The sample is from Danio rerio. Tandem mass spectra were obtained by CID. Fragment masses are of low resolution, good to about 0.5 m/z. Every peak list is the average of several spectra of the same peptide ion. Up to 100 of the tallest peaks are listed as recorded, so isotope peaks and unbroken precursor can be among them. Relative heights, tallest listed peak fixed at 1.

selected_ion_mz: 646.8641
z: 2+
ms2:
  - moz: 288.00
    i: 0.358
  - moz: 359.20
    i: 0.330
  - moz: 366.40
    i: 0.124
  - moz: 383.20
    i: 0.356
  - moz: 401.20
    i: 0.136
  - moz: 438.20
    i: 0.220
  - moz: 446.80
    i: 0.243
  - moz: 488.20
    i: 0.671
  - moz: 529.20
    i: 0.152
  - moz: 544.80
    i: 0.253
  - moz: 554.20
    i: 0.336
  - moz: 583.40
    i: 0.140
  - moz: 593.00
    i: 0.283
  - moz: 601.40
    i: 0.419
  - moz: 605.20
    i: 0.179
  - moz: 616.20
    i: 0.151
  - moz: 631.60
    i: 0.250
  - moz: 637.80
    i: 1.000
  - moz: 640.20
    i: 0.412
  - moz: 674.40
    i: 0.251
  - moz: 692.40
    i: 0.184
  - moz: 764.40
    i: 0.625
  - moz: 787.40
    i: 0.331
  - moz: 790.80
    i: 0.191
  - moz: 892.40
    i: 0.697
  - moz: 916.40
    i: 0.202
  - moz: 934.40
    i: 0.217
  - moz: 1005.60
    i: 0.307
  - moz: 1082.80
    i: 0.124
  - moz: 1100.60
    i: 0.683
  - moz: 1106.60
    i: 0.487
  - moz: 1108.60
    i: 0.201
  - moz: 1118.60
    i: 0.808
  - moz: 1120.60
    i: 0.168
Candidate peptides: {"SVTIQYIEAIR": 0.99}
Mods: none
Fragment ions:
288.00: b3 or y2
359.20: y3
383.20: b4-H2O or y6++
401.20: b4
446.80: y7++
488.20: y4
529.20: b5
544.80: y9-H2O++
554.20: y9++
583.40: y5-H2O
601.40: y5
637.80: precursor-H2O++
674.40: b6-H2O
692.40: b6
764.40: y6
787.40: b7-H2O
892.40: y7
916.40: b8-H2O
934.40: b8
1005.60: y8
1100.60: b10-H2O
1106.60: y9
1118.60: b10